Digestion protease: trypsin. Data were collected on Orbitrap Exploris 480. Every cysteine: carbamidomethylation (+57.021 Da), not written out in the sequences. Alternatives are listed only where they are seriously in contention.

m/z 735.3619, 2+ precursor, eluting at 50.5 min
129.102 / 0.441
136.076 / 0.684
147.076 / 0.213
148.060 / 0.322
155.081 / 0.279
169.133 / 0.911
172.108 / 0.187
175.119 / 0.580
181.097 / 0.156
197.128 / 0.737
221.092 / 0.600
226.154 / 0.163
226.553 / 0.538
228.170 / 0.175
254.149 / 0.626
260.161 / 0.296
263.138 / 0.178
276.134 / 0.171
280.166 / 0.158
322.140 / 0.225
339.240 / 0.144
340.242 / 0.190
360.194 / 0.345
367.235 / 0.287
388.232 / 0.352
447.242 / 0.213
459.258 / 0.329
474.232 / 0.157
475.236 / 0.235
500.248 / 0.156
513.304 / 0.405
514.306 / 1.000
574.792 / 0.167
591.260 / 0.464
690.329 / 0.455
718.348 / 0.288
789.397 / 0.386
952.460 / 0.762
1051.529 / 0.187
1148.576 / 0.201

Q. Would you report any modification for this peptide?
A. No, none.

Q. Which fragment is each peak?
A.
148.060  y1 +E
591.260  y5
690.329  y6 +V
789.397  y7 +V
952.460  y8 +Y
1051.529  y9 +V
1148.576  y10 +P
574.792  y10²⁺
221.092  b2 +YG
322.140  b3 +T
500.248  b5-H2O
360.194  int(PVY)
459.258  int(PVYV)
136.076  Y immonium

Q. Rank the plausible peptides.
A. YGTPVYVVKEDAE, probability 99%

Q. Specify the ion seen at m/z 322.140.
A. m/z 322.140, ion b3, the first 3 residues (YGT), charge 1+.

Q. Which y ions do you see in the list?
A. y1, y5, y6, y7, y8, y9 and y10.